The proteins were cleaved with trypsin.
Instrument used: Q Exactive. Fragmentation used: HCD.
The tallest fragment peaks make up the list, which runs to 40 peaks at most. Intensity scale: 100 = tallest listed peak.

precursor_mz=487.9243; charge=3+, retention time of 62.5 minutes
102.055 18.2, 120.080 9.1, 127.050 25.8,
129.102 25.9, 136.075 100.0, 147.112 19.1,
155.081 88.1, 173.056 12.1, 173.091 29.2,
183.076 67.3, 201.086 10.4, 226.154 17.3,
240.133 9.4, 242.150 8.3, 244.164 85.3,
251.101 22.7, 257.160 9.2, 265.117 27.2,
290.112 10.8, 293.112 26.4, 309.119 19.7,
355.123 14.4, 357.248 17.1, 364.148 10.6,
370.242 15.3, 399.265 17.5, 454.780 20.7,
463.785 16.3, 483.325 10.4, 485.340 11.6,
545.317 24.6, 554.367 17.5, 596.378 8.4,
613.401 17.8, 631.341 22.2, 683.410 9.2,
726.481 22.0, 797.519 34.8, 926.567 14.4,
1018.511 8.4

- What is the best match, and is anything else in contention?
  EAGDYEALQKLPK (prob. 99%)

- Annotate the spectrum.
  - y1, 147.112
- y2, 244.164
- y3, 357.248
- y4, 485.340
- y5, 613.401
- y6, 726.481
- y7, 797.519
- y7++, 399.265
- y8, 926.567
- y8++, 463.785
- y9++, 545.317
- y11++, 631.341
- b2, 201.086
- y1-H2O, 129.102
- y2-H2O, 226.154
- y5-NH3, 596.378
- y8-H2O++, 454.780
- b2-H2O, 183.076
- b4-H2O, 355.123
- a1, 102.055
- a2, 173.091
- internal-GD, 173.056
- internal-LQ, 242.150
- internal-QK, 257.160
- internal-YE-CO, 265.117
- internal-YE, 293.112
- internal-YEA, 364.148
- internal-LQK, 370.242
- internal-LQKL, 483.325
- imm Y, 136.075

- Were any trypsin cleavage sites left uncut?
  1, after K10.

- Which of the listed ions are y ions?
  y1, y2, y3, y4, y5, y6, y7, y8, y9 and y11.